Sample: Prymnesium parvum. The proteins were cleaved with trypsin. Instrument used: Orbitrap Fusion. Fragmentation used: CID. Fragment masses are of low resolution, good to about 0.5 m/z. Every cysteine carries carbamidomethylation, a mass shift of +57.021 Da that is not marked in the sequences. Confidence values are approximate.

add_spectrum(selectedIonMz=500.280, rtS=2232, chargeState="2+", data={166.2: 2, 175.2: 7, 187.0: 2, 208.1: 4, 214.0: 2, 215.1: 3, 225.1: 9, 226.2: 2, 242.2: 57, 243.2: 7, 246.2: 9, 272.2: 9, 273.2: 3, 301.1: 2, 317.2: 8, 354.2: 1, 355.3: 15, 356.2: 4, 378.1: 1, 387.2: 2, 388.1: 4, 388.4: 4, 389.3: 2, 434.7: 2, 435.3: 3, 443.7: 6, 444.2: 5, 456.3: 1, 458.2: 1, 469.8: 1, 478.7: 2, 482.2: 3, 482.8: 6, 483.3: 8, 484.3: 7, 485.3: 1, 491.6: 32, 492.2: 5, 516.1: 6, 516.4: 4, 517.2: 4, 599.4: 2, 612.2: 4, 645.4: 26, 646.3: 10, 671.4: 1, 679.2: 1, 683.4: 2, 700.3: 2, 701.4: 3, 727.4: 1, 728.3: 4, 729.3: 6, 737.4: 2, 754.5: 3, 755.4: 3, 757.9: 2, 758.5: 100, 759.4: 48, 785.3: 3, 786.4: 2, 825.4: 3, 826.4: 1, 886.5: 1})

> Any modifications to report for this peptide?
No, there is none to report.

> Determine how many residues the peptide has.
9 residues.

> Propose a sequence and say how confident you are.
IQLEQAAAR
P(correct): 0.99

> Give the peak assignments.
175.2	y1
246.2	y2
317.2	y3
388.4	y4
516.4	y5
645.4	y6
758.5	y7
242.2	b2
355.3	b3
484.3	b4
612.2	b5
683.4	b6
754.5	b7
825.4	b8
225.1	b2-NH3
491.6	precursor-H2O 2+
356.2	b3 M+1
485.3	b4 M+1
646.3	y6 M+1
759.4	y7 M+1
826.4	b8 M+1

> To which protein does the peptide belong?
Methyl-accepting transducer domain-containing protein (AB1Y20_013149, A0AB34IMR1), residues 84 to 92.

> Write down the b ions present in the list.
b2, b3, b4, b5, b6, b7 and b8.